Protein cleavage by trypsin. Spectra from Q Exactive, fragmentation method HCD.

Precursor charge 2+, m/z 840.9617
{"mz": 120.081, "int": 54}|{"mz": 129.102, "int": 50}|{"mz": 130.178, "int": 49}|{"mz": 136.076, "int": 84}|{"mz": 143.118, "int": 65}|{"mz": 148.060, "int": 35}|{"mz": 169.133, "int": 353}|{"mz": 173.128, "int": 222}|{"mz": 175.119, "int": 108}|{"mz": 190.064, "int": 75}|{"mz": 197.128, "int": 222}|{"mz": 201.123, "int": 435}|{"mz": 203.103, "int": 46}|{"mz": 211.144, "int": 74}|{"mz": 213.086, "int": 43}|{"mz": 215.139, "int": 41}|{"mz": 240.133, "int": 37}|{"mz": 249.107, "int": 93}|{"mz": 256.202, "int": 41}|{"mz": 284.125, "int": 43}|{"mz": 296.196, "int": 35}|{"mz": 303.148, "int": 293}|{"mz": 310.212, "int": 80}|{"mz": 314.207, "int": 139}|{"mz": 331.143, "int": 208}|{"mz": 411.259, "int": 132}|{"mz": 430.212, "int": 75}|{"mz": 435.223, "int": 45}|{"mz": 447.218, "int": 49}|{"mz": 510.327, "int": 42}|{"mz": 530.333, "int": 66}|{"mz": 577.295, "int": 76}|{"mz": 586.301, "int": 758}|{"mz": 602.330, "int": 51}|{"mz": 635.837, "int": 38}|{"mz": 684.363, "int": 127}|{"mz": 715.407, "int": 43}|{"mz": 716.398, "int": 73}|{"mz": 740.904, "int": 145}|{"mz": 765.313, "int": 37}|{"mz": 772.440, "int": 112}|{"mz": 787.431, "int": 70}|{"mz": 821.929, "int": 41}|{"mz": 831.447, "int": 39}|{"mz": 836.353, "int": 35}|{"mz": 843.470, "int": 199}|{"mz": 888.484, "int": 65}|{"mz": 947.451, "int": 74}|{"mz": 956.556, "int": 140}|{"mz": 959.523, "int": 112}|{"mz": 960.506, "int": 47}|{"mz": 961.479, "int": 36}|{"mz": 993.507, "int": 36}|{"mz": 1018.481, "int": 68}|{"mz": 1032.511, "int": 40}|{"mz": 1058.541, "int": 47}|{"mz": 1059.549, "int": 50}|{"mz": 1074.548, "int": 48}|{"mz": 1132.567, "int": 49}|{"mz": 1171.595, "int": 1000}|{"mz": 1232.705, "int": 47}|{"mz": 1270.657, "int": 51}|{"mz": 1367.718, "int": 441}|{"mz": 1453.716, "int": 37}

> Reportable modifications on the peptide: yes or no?
Nope.

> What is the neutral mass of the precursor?
Using (m/z − 1.00728) × 2, the mass is 1679.909 Da.

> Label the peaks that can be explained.
| m/z | ion |
|---|---|
| 169.133 | int PV-CO |
| 173.128 | a2 |
| 175.119 | y1 |
| 197.128 | int PV |
| 201.123 | b2 |
| 211.144 | int LP |
| 213.086 | int PD |
| 284.125 | int PDA |
| 296.196 | b3-H2O |
| 310.212 | int LPV |
| 314.207 | b3 |
| 411.259 | b4 |
| 510.327 | b5 |
| 530.333 | y4 |
| 577.295 | y11-H2O++ |
| 586.301 | y11++ |
| 635.837 | y12++ |
| 684.363 | y13++ |
| 716.398 | y6 |
| 740.904 | y14++ |
| 787.431 | y7 |
| 888.484 | y8 |
| 959.523 | y9 |
| 1074.548 | y10 |
| 1171.595 | y11 |
| 1270.657 | y12 |
| 1367.718 | y13 |

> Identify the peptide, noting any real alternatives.
SILPVPDATAADLLER [secure]

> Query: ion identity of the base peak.
Peak at m/z 1171.595, assigned y11: the last 11 residues (PDATAADLLER), charge 1+.